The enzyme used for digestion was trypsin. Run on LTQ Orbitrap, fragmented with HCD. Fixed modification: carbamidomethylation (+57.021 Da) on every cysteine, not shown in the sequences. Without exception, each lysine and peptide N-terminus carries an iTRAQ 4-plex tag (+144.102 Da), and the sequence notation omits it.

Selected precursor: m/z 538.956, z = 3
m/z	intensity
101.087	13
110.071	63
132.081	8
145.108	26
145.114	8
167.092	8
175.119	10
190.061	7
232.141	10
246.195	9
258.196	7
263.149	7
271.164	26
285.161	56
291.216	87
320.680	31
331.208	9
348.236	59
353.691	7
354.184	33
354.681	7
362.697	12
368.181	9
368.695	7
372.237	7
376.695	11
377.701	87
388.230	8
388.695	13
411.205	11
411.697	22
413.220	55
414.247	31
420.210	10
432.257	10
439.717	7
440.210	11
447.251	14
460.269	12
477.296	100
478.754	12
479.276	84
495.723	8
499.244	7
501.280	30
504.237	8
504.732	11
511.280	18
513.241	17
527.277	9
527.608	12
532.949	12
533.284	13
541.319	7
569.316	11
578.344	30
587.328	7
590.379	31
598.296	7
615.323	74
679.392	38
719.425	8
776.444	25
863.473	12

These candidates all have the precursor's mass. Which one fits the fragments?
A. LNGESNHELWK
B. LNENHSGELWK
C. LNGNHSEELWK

B; LNENHSGELWK. Matched b and y ions per candidate: 7 for A, 13 for B and 7 for C.

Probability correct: 0.99
Peak labels: 477.296 [y(2)]; 291.216 [y(1)]; 615.323 [b(4)]; 110.071 [imm. H]; 590.379 [y(3)]; 501.280 [b(3)]; 145.108 [cleaved tag]; 776.444 [y(5)]; 411.697 [b(6)-17^2]; 513.241 [b(8)^2]; 533.284 [prec-17^3]; 863.473 [y(6)]; 532.949 [prec-18^3]; 460.269 [y(2)-17]; 411.205 [b(6)-18^2]; 376.695 [b(5)^2]; 440.210 [b(7)-17^2]; 504.732 [b(8)-17^2]; 420.210 [b(6)^2]; 368.181 [b(5)-17^2]; 504.237 [b(8)-18^2]; 719.425 [y(4)]; 439.717 [b(7)-18^2]; 598.296 [b(4)-17]; 372.237 [b(2)]; 258.196 [b(1)]; 587.328 [a(4)]